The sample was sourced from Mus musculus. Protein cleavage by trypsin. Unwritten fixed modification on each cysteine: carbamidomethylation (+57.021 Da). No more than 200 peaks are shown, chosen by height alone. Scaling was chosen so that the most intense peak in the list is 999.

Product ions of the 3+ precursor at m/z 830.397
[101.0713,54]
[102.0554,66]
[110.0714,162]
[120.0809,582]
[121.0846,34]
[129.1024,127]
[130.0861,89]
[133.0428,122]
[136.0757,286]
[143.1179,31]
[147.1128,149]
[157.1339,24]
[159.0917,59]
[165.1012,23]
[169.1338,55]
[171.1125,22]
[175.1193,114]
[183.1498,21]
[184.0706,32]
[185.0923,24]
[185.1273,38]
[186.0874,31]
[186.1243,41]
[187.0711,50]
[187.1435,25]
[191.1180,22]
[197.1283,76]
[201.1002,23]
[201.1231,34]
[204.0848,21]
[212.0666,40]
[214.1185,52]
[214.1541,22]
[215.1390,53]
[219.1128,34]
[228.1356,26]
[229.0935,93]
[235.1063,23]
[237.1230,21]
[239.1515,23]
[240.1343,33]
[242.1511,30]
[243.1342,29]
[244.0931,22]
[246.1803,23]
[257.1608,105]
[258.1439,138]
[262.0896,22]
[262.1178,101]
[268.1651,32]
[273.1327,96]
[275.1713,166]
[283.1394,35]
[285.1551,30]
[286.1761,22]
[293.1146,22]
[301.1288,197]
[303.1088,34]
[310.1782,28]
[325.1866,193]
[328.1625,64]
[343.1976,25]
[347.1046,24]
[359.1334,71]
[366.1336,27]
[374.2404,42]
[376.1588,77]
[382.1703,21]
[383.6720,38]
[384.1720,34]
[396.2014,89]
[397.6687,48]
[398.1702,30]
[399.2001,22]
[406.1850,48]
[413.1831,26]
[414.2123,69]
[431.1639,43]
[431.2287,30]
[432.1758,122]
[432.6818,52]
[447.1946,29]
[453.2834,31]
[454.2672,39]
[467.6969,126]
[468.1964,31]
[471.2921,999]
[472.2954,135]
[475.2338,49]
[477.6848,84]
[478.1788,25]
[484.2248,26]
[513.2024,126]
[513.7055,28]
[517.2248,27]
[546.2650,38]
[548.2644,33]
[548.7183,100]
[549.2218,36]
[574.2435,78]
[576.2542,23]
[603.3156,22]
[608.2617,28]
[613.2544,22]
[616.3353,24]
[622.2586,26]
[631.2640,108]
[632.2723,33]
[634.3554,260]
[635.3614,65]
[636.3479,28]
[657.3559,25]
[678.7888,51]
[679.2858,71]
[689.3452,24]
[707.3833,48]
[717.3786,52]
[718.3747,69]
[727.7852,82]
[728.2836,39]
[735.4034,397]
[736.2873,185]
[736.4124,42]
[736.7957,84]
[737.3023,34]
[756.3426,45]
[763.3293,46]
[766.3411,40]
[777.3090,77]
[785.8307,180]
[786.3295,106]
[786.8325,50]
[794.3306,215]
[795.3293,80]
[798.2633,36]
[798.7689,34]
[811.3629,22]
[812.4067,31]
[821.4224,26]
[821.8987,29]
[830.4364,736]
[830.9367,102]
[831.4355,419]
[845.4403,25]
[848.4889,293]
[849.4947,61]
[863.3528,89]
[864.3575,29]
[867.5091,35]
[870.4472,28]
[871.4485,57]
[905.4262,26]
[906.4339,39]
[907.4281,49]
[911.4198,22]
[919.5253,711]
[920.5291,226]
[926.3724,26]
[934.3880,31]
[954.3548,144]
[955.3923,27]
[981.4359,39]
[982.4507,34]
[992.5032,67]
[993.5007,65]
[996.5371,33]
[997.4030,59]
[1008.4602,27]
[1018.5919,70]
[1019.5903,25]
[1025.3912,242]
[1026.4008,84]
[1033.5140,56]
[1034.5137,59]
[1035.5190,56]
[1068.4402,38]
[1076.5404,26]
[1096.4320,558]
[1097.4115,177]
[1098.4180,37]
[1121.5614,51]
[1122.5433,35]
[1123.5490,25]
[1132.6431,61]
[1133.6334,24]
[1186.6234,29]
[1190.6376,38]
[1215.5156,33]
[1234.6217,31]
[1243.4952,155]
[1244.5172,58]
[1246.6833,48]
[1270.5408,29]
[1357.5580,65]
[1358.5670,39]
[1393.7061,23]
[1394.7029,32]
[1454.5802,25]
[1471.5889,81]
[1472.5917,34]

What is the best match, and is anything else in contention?
HYLCGYCAAFNNVAITYPVQK
ID confidence: 99%

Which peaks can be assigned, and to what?
y4 at 471.2921; y8 at 919.5253; immonium F at 120.0809; b9 at 1096.4320; y6 at 735.4034; y7 at 848.4889; immonium Y at 136.0757; y5 at 634.3554; b8 at 1025.3912; y8 13C at 920.5291; b6 at 794.3306; b2 at 301.1288; internal-PVQ at 325.1866; b13^2 at 785.8307; y2 at 275.1713; immonium H at 110.0714; b10 at 1243.4952; y1 at 147.1128; b7 at 954.3548; y2-NH3 at 258.1439; y4 13C at 472.2954; y1-H2O at 129.1024; b8^2 at 513.2024; immonium C(cam) at 133.0428; b5 at 631.2640; b13^2 13C at 786.3295; y2-H2O at 257.1608; internal-FN at 262.1178; b9^2 at 548.7183; a2 at 273.1327; internal-NN at 229.0935; b3-H2O at 396.2014; y1-NH3 at 130.0861; b8 13C at 1026.4008; b7^2 at 477.6848; b12-NH3^2 at 727.7852; b12 at 1471.5889; b6 13C at 795.3293; b4 at 574.2435; internal-FNN at 376.1588; b13-NH3^2 at 777.3090; internal-PV at 197.1283; y9 at 1018.5919; y6-NH3 at 718.3747; b3 at 414.2123; y5 13C at 635.3614; b11 at 1357.5580; internal-NNV at 328.1625; y7 13C at 849.4947; y10 at 1132.6431; a8 at 997.4030; internal-PV-CO at 169.1338; immonium Q at 101.0713; internal-IT at 215.1390; internal-NV at 214.1185; b13^2 13C2 at 786.8325; b6^2 at 397.6687; y11 at 1246.6833; y6 13C at 736.4124; y3 at 374.2404; internal-NV-CO at 186.1243; b11 13C at 1358.5670; b12-NH3^2 13C at 728.2836; y4-NH3 at 454.2672; internal-AI at 185.1273; a9 at 1068.4402; b9^2 13C at 549.2218; b12 13C at 1472.5917; immonium F 13C at 121.0846; internal-AF at 219.1128; b5 13C at 632.2723; internal-AIT-H2O at 268.1651; internal-VA-CO at 143.1179; y4-H2O at 453.2834; internal-NVA at 285.1551; b6^2 13C at 398.1702; b8^2 13C at 513.7055; b10^2 at 622.2586; internal-VQ at 228.1356; internal-IT-CO at 187.1435; y9 13C at 1019.5903; internal-AI-CO at 157.1339; internal-NN-CO at 201.1002; internal-AF-CO at 191.1180; internal-AIT at 286.1761; internal-NNVA at 399.2001; internal-VA at 171.1125; b5-H2O at 613.2544